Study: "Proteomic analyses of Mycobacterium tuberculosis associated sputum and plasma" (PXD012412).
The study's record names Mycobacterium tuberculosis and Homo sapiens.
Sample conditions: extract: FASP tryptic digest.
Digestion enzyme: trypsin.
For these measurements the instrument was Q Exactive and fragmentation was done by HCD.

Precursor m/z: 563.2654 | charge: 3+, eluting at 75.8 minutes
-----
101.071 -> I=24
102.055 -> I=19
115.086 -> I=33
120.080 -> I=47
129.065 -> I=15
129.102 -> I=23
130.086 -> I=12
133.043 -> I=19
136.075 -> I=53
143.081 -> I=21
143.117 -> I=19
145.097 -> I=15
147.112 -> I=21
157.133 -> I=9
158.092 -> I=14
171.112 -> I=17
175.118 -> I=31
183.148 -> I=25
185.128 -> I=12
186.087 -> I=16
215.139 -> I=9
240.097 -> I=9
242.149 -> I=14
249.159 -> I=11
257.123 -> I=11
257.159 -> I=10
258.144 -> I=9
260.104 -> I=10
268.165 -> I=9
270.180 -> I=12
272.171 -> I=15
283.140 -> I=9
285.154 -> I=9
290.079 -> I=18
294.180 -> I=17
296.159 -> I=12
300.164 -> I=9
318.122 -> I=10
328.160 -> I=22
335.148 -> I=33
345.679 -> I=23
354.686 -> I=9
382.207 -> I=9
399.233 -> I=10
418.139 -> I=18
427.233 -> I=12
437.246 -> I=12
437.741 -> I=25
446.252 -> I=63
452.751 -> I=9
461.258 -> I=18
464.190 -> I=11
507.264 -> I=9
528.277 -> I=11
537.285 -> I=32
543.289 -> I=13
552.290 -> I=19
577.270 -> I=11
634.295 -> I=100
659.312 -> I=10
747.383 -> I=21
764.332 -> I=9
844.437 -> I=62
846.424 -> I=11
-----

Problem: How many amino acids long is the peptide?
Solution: Number of residues: 16.

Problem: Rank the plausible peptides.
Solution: AAGGAVC[Carbamidomethyl]EQPLGLEC[Carbamidomethyl]R (prob. 0.99)

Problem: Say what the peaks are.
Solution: {"101.071": "imm Q", "102.055": "imm E", "115.086": "a2", "133.043": "imm C(cam)", "143.081": "b2", "158.092": "y1-NH3", "175.118": "y1", "186.087": "int. AGG", "257.123": "b4", "268.165": "int. PLG", "285.154": "int. GGAV", "300.164": "a5", "318.122": "y2-NH3", "328.160": "b5", "335.148": "y2", "399.233": "a6", "418.139": "int. C[Carbamidomethyl]EQ", "427.233": "b6", "464.190": "y3", "577.270": "y4", "634.295": "y5", "747.383": "y6", "844.437": "y7"}

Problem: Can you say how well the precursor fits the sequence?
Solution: With a calculated m/z of 563.2679, the error comes to -4.4 ppm.

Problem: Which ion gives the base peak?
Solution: What appears at m/z 634.295 is y5, namely the last 5 residues (GLECR), charge 1+.